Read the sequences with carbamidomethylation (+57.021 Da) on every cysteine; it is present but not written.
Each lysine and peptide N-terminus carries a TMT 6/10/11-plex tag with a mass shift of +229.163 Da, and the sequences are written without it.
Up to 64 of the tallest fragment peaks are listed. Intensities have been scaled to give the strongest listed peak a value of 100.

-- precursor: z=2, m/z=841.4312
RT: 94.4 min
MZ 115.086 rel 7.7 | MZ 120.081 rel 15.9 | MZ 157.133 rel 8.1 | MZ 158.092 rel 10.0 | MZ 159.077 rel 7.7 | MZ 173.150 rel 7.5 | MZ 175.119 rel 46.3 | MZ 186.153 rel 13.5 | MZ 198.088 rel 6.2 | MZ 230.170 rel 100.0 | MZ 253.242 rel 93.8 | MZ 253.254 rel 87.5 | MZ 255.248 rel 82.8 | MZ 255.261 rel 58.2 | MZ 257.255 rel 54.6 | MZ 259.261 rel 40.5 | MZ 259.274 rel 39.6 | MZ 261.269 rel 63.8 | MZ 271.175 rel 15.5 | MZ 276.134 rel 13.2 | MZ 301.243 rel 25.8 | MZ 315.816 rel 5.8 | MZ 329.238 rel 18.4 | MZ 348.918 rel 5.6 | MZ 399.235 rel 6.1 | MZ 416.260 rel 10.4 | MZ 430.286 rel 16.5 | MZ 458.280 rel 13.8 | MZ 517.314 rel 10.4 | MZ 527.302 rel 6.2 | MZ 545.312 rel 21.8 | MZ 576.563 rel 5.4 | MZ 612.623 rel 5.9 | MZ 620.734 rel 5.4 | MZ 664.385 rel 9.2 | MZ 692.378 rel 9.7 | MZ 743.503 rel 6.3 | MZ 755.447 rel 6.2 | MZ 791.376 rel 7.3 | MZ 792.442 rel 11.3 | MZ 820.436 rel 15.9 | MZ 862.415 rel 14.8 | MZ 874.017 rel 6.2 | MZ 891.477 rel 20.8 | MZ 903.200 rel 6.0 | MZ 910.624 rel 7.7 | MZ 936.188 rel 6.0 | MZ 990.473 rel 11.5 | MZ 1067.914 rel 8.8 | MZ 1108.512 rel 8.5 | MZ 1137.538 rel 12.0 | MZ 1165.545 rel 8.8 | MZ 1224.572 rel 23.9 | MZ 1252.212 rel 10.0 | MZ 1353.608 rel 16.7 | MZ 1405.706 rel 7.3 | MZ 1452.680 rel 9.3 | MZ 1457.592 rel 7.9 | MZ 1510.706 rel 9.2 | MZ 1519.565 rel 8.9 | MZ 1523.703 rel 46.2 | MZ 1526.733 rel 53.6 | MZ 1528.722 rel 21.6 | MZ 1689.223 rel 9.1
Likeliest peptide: VESFQACGGTGAIR
How sure: very strong
Mass error: +1.3 ppm; Intensity explained: 37%; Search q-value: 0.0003; From protein: aspartate transaminase (MGAL_10B042773, A0A8B6GLQ5); Residues: 99-112; Measured neutral mass: 1680.848 Da; Order not shown by the fragments: C7-G8, G11-I13
Assignments:
120.081	imm. F
158.092	y_1-NH3
175.119	y_1
230.170	intact tag
271.175	y_2-NH3
301.243	a_1
329.238	b_1
399.235	y_4-NH3
416.260	y_4
430.286	a_2
458.280	b_2
517.314	y_5
527.302	b_3-H2O
545.312	b_3
664.385	a_4
692.378	b_4
791.376	y_8
792.442	a_5
820.436	b_5
862.415	y_9
891.477	b_6
990.473	y_10
1108.512	b_8
1137.538	y_11
1165.545	b_9
1224.572	y_12
1353.608	y_13

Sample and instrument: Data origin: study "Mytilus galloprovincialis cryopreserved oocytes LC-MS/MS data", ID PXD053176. Sample organism: Mytilus galloprovincialis. The sample: material: oocytes; multiplexed conditions: seawater control, DMSO 1.5 M, ethylene glycol 1.5 M, each cryoprotectant with flash freezing or monitored slow freezing; fraction: 4. The enzyme used for digestion was trypsin. Tandem mass spectra were obtained on LTQ Orbitrap Elite.